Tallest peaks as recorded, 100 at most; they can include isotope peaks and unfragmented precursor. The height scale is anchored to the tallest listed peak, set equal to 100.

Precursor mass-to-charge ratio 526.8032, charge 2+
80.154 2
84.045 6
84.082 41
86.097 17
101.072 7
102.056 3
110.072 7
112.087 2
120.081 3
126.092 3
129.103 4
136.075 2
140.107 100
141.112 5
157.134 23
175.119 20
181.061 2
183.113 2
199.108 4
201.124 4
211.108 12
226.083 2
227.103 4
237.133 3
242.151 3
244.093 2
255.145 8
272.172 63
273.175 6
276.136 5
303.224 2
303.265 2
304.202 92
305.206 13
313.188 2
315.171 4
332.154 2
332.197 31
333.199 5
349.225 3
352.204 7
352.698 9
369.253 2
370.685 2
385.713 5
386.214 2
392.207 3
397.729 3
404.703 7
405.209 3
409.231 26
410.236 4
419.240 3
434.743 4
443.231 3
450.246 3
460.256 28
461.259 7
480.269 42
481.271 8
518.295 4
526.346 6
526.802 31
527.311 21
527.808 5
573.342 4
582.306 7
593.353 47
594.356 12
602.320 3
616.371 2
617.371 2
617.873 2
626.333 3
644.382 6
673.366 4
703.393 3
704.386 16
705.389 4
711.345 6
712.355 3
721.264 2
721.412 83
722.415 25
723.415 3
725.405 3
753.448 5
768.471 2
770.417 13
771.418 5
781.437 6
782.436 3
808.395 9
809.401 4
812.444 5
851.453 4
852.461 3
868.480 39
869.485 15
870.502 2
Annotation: 175.119 (y1) | 272.172 (y2) | 409.231 (y3) | 480.269 (y4) | 593.353 (y5) | 721.412 (y6) | 868.480 (y7) | 434.743 (y7++) | 332.197 (b2) | 460.256 (b3) | 573.342 (b4) | 644.382 (b5) | 781.437 (b6) | 255.145 (y2-NH3) | 392.207 (y3-NH3) | 704.386 (y6-NH3) | 352.698 (y6-NH3++) | 851.453 (y7-NH3) | 315.171 (b2-NH3) | 443.231 (b3-NH3) | 157.134 (a1) | 304.202 (a2) | 518.295 (precursor-NH3++) | 526.802 (precursor++) | 242.151 (int(QL)) | 276.136 (int(FQ)) | 313.188 (int(QLA)) | 419.240 (int(LAHP)) | 450.246 (int(QLAH)) | 84.045 (imm(Q-NH3)) | 86.097 (imm(L/I)) | 101.072 (imm(Q)) | 110.072 (imm(H)) | 112.087 (imm(R-NH3)) | 120.081 (imm(F)) | 273.175 (y2 M+1) | 305.206 (a2 M+1) | 333.199 (b2 M+1) | 410.236 (y3 M+1) | 461.259 (b3 M+1) | 481.271 (y4 M+1) | 594.356 (y5 M+1) | 705.389 (y6-NH3 M+1) | 722.415 (y6 M+1) | 723.415 (y6 M+2) | 782.436 (b6 M+1) | 852.461 (y7-NH3 M+1) | 869.485 (y7 M+1)
Sequence: K[Propionyl]FQLAHPR
Confidence: 80%
Not ruled out: [Propionyl]-KFQLAHPR, 10%
Taxon: Homo sapiens
Precursor neutral mass: 1051.592 Da

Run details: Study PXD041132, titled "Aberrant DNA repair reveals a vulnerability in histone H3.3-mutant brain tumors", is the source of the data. This one is from Homo sapiens. Conditions of this sample: strain: U2OS; material: cells (histone gel bands from total extract). Digestion: trypsin. Data were collected with HCD fragmentation on Q Exactive HF.